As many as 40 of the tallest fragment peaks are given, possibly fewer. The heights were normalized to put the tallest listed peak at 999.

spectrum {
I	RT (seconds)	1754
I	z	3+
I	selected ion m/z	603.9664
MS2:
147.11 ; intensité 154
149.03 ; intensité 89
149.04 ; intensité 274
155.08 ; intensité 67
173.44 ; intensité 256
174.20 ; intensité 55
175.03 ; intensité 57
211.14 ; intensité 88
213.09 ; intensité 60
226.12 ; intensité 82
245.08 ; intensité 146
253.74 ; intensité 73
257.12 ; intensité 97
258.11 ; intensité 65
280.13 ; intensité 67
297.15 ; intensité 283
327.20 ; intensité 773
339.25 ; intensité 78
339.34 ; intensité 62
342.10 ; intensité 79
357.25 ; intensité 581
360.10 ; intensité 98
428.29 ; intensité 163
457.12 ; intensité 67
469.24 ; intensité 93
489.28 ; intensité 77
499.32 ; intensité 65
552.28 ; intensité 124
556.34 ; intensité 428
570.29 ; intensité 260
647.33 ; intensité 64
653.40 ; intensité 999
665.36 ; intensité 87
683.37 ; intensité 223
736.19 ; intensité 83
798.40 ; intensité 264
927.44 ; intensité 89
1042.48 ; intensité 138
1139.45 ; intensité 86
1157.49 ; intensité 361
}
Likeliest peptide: KPDQTLDEDDPGAAPLK
Assignment confidence: 0.99
Elemental formula: C77H124N20O30 | Calculated mass: 1808.8792 Da | Error: -1.0 ppm | Matched intensity: 79% | Backbone bonds with an ion: 12 of 16 | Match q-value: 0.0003 | Protein's organism: Mus musculus | Precursor neutral mass: 1808.877 Da
Peak annotations: 653.40 is y7 | 327.20 is y7(2+) | 357.25 is y3 | 556.34 is y6 | 1157.49 is b10 | 297.15 is int PGAA | 798.40 is b7 | 570.29 is b5 | 683.37 is b6 | 428.29 is y4 | 147.11 is y1 | 245.08 is int DE | 1042.48 is b9 | 552.28 is b5-H2O | 360.10 is int DED | 469.24 is b4 | 927.44 is b8 | 211.14 is int PL | 665.36 is b6-H2O | 226.12 is b4-H2O(2+) | 342.10 is int DED-H2O | 155.08 is int PG | 499.32 is y5 | 213.09 is int PD

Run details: Sample origin: Mus musculus. Experimental condition: genotype: Rab27a/b double heterozygous; time: 3 months of age. The protein sample was treated with trypsin for digestion. Recorded on Orbitrap Fusion.